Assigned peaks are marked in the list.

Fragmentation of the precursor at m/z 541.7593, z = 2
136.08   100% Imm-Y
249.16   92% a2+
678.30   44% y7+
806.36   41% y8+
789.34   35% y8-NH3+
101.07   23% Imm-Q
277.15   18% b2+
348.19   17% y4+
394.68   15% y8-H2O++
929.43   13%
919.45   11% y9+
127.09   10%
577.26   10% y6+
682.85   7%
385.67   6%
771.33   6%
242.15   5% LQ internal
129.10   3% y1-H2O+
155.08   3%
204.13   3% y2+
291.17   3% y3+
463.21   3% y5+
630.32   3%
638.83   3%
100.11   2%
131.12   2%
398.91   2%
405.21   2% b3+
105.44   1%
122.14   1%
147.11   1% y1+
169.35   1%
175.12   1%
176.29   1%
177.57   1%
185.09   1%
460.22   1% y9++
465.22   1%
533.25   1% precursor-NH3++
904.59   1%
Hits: {"YLQTNDGSGK": 0.99}
Mods: none | Calculated monoisotopic mass: 1081.5040 Da | Precursor mass error: +0.0 ppm | Protein: Echinoderm microtubule-associated protein-like 5 (Eml5, Q8BQM8) | Organism: Mus musculus

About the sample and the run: The sample comes from Mus musculus. The proteins had been digested by trypsin. MS/MS acquired on Q Exactive.